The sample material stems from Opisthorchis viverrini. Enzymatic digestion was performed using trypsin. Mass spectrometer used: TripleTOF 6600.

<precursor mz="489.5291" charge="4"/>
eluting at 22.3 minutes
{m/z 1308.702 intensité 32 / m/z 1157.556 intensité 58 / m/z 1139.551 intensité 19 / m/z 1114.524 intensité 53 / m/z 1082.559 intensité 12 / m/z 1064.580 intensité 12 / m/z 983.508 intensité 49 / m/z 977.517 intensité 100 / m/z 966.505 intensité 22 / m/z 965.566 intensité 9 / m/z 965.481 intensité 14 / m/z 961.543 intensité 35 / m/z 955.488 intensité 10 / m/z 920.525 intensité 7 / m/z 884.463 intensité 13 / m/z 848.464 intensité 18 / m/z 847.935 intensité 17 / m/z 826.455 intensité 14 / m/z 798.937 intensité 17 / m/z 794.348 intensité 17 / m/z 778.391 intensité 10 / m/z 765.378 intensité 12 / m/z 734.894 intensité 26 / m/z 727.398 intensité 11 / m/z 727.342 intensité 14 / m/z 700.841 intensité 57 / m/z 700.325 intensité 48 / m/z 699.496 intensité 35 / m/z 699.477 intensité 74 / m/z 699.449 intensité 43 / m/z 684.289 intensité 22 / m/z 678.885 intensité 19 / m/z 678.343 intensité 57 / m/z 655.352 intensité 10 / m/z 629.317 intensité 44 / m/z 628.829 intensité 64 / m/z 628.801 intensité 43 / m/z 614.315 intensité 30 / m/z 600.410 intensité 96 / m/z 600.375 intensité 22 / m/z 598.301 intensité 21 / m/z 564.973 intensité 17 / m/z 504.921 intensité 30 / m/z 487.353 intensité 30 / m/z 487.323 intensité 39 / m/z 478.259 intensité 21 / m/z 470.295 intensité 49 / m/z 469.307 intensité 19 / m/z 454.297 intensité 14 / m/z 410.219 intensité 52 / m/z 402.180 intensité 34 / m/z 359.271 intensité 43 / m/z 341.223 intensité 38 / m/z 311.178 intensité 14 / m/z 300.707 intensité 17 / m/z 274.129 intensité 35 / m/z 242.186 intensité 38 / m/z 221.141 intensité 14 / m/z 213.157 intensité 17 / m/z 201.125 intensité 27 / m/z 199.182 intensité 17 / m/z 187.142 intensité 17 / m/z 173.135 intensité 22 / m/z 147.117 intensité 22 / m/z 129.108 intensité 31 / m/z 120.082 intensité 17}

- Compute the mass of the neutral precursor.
  1954.087 Da, from (m/z − 1.00728) × 4.

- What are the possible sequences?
    LC[+57.0215]QKPAKEDSVVIQVLK (secure)

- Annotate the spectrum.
  359.271 y3
487.323 y4
600.410 y5
300.707 y5^2
699.477 y6
402.180 b3
826.455 b7
955.488 b8
478.259 b8^2
1157.556 b10
628.829 b11^2
678.343 b12^2
734.894 b13^2
798.937 b14^2
848.464 b15^2
242.186 y2-H2O
470.295 y4-NH3
1139.551 b10-H2O

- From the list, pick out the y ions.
  y3, y4, y5 and y6.

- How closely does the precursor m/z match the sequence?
  The expected m/z is 489.5303, making the error -2.5 ppm.

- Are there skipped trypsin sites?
  1, C-terminal to K7.

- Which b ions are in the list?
  b3, b7, b8, b10, b11, b12, b13, b14 and b15.